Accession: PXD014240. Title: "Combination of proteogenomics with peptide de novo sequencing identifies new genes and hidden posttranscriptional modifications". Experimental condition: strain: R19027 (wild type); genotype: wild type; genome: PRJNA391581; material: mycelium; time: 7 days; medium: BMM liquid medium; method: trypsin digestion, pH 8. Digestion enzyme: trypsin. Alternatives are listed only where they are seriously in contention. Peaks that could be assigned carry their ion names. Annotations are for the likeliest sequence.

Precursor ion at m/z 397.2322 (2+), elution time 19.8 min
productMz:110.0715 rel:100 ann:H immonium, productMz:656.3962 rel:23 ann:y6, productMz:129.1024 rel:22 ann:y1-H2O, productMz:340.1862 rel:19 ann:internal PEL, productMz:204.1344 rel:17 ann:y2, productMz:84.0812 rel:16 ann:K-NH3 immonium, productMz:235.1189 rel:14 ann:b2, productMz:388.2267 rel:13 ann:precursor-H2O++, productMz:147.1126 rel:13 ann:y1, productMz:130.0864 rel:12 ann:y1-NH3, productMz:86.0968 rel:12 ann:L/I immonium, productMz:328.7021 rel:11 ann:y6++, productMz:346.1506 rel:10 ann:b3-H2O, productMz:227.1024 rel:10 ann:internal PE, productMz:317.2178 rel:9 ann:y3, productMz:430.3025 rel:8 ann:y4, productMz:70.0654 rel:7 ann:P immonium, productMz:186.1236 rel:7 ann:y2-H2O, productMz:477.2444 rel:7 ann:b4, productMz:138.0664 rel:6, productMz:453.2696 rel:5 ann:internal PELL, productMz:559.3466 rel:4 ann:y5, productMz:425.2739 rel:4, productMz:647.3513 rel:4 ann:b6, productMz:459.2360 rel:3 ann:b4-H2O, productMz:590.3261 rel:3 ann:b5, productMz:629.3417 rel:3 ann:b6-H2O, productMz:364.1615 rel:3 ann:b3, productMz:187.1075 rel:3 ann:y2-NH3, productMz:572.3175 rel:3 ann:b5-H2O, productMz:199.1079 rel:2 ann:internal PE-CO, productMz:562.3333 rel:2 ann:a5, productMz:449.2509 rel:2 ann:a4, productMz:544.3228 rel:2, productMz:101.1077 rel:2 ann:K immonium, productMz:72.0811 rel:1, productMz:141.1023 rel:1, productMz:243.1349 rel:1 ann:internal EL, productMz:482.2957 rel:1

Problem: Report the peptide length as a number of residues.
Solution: It contains 7 residues.

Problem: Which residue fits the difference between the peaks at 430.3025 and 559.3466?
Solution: The residue mass of glutamate (E) is 129.0426, which matches the gap of 129.0441.

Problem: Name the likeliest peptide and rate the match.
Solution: HPELLGK (very high, 99%)

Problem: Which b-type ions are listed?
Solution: b2, b3, b4, b5 and b6.

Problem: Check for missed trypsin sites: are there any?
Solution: Missed sites: 0.